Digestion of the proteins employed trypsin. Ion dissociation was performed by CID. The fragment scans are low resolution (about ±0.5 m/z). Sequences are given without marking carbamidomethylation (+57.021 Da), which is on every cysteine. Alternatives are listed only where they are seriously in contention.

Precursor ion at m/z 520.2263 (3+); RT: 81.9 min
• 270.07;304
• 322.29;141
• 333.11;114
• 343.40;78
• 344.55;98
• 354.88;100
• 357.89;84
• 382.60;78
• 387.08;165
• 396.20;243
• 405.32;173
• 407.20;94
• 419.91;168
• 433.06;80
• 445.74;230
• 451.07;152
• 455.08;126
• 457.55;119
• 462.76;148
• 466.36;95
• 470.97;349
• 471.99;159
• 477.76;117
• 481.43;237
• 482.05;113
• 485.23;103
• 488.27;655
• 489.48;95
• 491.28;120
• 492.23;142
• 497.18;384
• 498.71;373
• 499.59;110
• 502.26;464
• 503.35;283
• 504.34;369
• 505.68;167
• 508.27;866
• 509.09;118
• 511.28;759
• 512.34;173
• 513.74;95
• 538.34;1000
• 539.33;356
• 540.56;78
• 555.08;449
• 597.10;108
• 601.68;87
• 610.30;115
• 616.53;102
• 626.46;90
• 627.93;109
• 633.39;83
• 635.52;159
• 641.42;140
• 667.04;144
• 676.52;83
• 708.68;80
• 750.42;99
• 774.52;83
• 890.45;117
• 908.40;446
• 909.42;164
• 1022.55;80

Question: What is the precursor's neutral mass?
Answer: By the relation M = (m/z − 1.00728) × 3, M is 1557.657 Da.

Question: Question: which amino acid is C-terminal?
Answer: R = arginine.

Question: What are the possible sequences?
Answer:
- APS[Phospho]WIDTGLSEM[Oxidation]R, 95%

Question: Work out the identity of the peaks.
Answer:
322.29 → y2 +M[Oxidation]R
538.34 → y4 +SE
354.88 → y6++ +GL
405.32 → y7++ +T
635.52 → b5
750.42 → b6 +D
908.40 → b8 +TG
455.08 → b8++
511.28 → b9++ +L
555.08 → b10++ +S
433.06 → y3-H2O
633.39 → y5-H2O
504.34 → b4-H2O
502.26 → b9-H2O++
539.33 → y4 isotope
909.42 → b8 isotope

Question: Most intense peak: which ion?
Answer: Peak m/z 538.34 -> y4: the last 4 residues (SEMR), charge 1+.

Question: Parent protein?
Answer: Alpha-crystallin B chain (Cryab, P23927), residues 57 to 69.

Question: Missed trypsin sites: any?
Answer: Missed sites: 0.

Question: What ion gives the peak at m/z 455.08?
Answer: For m/z 455.08, the assignment is b8++: the first 8 residues (APSWIDTG), charge 2+.